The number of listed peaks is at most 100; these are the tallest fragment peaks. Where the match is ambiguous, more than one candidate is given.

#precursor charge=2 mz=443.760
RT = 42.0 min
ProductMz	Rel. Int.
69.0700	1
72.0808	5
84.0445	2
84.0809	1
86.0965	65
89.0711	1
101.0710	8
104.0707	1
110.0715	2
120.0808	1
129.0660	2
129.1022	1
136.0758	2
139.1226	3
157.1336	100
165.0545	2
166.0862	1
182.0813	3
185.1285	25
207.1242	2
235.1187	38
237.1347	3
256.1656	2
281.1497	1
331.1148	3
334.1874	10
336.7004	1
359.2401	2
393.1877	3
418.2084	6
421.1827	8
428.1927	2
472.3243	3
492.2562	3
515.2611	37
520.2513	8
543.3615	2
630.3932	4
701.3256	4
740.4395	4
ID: GAQSALRAL
Confidence in the match: very high, 99%
PTMs: none
Chemical formula: C37H67N13O12
Explained intensity: 31%
Bond coverage: 5 of 8
Source protein: Small ribosomal subunit protein uS11 (RPS14, P62263)
Location: 111-119
Species: Homo sapiens
Stretches of unproven order: G1-A2, R7-L9
Labelled peaks:
- y3, 359.24
- y4, 472.32
- y5, 543.36
- y6, 630.39
- b2, 129.07
- y2-H2O, 185.13
- y7-H2O, 740.44
- a2, 101.07
- imm(Q-NH3), 84.04
- imm(L/I), 86.10

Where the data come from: Organisms in this study: Homo sapiens and Human immunodeficiency virus 1. Sample details: strain: CD4.221-C*12:02; material: B lymphoblastoid cells; treatment: HIV-1 NL4-3 PolV472A infection; genotype: virus Pol V472A mutant; time: 3 days post infection; extract: HLA class I peptides (W6/32 immunoprecipitation); fraction: odd fraction pool. The peptides went into the measurement without being digested by a protease. The instrument used was Q Exactive HF.